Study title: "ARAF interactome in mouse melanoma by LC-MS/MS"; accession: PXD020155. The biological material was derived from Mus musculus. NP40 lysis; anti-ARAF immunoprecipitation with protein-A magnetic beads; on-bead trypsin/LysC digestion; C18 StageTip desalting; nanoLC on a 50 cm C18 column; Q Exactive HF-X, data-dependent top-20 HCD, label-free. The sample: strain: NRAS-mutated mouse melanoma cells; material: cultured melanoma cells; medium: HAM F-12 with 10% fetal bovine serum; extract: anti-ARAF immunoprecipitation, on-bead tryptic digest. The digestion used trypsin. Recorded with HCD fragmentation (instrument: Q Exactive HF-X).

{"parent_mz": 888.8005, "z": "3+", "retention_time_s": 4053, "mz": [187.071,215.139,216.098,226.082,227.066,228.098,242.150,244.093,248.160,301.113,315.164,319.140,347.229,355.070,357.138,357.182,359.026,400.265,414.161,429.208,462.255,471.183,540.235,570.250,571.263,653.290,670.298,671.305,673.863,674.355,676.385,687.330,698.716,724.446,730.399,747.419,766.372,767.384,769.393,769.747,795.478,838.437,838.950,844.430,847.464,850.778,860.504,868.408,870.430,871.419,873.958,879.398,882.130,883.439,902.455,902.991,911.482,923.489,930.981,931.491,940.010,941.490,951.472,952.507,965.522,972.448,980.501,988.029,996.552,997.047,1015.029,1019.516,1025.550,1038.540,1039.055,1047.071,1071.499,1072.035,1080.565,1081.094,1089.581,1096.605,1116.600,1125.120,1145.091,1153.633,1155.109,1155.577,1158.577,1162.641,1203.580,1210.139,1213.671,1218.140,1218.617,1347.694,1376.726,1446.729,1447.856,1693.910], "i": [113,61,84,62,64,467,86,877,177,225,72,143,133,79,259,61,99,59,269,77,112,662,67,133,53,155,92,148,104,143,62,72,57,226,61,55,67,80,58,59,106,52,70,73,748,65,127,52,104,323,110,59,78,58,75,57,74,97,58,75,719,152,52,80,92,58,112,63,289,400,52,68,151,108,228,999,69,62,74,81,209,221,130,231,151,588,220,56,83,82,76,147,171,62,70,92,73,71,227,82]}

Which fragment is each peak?
248.160 (y2) | 347.229 (y3) | 462.255 (y4) | 676.385 (y6) | 747.419 (y7) | 860.504 (y8) | 673.863 (y12 2+) | 730.399 (y13 2+) | 1693.910 (y15) | 847.464 (y15 2+) | 911.482 (y16 2+) | 940.010 (y17 2+) | 996.552 (y18 2+) | 1047.071 (y19 2+) | 1096.605 (y20 2+) | 1125.120 (y21 2+) | 838.950 (y15-NH3 2+) | 902.991 (y16-NH3 2+) | 931.491 (y17-NH3 2+) | 988.029 (y18-NH3 2+) | 1038.540 (y19-NH3 2+) | 1116.600 (y21-NH3 2+) | 226.082 (int GGE-H2O) | 244.093 (int GGE) | 997.047 (y18 2+ M+1)

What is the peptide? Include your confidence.
AGGETGVTLGQPHLSRQDLATLDVTK
Estimated probability: 99%